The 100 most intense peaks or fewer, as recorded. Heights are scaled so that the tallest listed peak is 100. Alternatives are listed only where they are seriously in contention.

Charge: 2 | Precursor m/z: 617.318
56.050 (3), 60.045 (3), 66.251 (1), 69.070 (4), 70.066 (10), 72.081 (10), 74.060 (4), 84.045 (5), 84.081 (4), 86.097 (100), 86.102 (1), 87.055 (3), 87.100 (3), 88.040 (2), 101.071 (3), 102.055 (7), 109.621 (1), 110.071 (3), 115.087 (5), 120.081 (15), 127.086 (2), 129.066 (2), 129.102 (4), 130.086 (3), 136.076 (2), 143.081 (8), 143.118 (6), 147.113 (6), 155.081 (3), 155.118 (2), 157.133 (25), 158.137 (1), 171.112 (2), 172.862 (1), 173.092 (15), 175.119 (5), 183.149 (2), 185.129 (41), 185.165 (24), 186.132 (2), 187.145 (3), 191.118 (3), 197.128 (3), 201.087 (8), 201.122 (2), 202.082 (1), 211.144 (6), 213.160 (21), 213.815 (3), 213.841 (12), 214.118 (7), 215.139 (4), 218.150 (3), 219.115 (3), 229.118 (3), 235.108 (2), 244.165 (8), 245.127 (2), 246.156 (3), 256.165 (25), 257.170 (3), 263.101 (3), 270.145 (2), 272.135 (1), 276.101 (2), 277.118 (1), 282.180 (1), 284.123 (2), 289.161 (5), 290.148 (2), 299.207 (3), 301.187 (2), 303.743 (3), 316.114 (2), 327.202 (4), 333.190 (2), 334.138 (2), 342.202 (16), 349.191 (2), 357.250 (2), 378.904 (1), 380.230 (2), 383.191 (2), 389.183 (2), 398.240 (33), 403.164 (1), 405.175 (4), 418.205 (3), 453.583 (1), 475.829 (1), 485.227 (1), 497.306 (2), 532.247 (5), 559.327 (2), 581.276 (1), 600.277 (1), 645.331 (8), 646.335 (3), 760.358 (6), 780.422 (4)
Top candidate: IAAAFDINENR (confident, 99%)
Modified residues: none
Chemical formula: C53H84N16O18
Bonds covered: 9 of 10
Protein match: Redox-sensing transcriptional repressor Rex (rex, A0A3F3GZ95)
Residues: 112-122
Measured neutral mass: 1232.621 Da
Ions assigned: [(84.045, "imm. E-H2O"), (86.097, "imm. L/I"), (87.055, "imm. N"), (87.100, "imm. L/I M+1"), (88.040, "imm. D"), (102.055, "imm. E"), (115.087, "internal AA-CO"), (120.081, "imm. F"), (143.081, "internal AA"), (157.133, "a2"), (158.137, "a2 M+1"), (175.119, "y1"), (185.129, "b2"), (186.132, "b2 M+1"), (201.122, "internal DI-CO"), (214.118, "internal AAA"), (229.118, "internal DI"), (235.108, "internal FD-CO"), (256.165, "b3"), (257.170, "b3 M+1"), (263.101, "internal FD"), (272.135, "y2-NH3"), (289.161, "y2"), (290.148, "internal AAF"), (299.207, "a4"), (327.202, "b4"), (334.138, "internal AFD"), (405.175, "internal AAFD"), (418.205, "y3"), (532.247, "y4"), (645.331, "y5"), (646.335, "y5 M+1"), (760.358, "y6")]

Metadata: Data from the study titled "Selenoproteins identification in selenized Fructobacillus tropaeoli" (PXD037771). The material is from Fructobacillus tropaeoli. Conditions of this sample: strain: CRL 2034; material: cell-free extract; medium: MRSf; time: 24 h growth; extract: size-exclusion chromatography selenium peak fraction, trypsin digest. Cleavage enzyme: trypsin. Fragment spectra were generated by HCD and measured on Q Exactive HF.